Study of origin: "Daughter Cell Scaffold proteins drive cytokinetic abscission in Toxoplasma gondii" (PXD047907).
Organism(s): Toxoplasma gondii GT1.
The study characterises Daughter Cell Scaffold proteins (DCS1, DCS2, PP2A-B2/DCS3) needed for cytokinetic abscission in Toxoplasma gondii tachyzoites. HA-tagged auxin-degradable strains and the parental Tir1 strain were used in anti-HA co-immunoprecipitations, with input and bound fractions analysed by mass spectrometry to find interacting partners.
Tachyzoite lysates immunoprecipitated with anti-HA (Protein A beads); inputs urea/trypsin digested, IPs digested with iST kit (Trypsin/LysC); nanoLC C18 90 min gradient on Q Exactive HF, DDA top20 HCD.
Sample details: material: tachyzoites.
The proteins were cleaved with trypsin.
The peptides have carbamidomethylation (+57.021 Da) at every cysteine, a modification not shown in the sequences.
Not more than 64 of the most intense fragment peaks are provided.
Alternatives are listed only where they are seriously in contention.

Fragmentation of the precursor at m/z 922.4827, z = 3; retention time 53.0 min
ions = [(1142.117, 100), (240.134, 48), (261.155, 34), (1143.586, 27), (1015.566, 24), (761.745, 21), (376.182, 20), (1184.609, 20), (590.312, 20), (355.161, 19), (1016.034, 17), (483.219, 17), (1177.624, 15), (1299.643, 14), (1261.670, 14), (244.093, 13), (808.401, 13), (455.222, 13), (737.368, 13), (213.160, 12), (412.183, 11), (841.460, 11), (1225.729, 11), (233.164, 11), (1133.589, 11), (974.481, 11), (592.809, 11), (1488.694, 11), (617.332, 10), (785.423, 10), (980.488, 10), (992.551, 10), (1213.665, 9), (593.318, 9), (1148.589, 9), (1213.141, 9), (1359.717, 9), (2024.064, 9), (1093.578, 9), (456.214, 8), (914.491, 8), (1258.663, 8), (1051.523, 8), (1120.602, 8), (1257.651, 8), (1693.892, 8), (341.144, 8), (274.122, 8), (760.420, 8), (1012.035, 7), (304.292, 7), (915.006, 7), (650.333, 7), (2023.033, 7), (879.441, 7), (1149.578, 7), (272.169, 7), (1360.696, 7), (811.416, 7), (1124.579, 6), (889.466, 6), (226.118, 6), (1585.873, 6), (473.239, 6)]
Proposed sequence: DGAPAAPGVSDIELISNRLEAVTIDNK - 0.99
Molecular formula: C118H197N33O43; Calculated mass: 2764.4243 Da; Share of listed intensity explained: 45%; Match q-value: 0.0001; Species: Toxoplasma gondii
Identified fragments:
226.118 → int. GAP
240.134 → int. APA
244.093 → b3
261.155 → y2
341.144 → b4
376.182 → y3
412.183 → b5
455.222 → a6
483.219 → b6
590.312 → y5
760.420 → y7
889.466 → y8
1051.523 → b12
1093.578 → y20²⁺
1133.589 → y21-NH3²⁺
1142.117 → y21²⁺
1177.624 → y22²⁺
1213.141 → y23²⁺
1261.670 → y24²⁺
1359.717 → y12
1585.873 → y14